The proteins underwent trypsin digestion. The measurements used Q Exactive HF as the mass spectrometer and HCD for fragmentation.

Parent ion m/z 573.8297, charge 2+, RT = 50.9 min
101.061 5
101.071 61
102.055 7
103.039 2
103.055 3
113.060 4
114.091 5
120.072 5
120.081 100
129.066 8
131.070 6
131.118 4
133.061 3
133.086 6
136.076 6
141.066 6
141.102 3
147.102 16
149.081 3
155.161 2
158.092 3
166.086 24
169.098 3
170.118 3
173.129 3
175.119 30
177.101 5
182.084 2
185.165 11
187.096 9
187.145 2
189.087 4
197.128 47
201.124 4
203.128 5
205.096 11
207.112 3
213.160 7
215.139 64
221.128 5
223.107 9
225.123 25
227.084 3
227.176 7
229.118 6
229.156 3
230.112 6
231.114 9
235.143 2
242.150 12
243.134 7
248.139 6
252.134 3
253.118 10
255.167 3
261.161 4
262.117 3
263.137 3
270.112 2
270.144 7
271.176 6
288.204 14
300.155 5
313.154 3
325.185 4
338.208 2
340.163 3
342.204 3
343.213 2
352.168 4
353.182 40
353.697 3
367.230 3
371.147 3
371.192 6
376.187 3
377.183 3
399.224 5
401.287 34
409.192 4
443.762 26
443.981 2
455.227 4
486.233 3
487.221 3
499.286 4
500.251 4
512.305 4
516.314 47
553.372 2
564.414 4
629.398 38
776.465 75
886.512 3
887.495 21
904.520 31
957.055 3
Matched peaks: immonium Q = 101.07, a1 = 102.06, immonium F = 120.08, y1-NH3 = 158.09, y1 = 175.12, internal-LD-CO = 201.12, a2 = 215.14, b2-H2O = 225.12, internal-LL = 227.18, internal-LD = 229.12, internal-LQ = 242.15, b2 = 243.13, internal-FL = 261.16, y2-NH3 = 271.18, y2 = 288.20, internal-LDL = 342.20, b3-H2O = 353.18, b3 = 371.19, internal-FLD = 376.19, y3 = 401.29, y7-H2O(2+) = 443.76, y4-NH3 = 499.29, b4-H2O = 500.25, y4 = 516.31, y5 = 629.40, y6 = 776.47, y7-H2O = 886.51, y7-NH3 = 887.50, y7 = 904.52
Interpretation: ELQFLDLLR
Confidence: very strong
Formula: C53H87N13O15; Calculated mass: 1145.6445 Da; Error: +0.3 ppm; Backbone bonds with an ion: 7 of 8; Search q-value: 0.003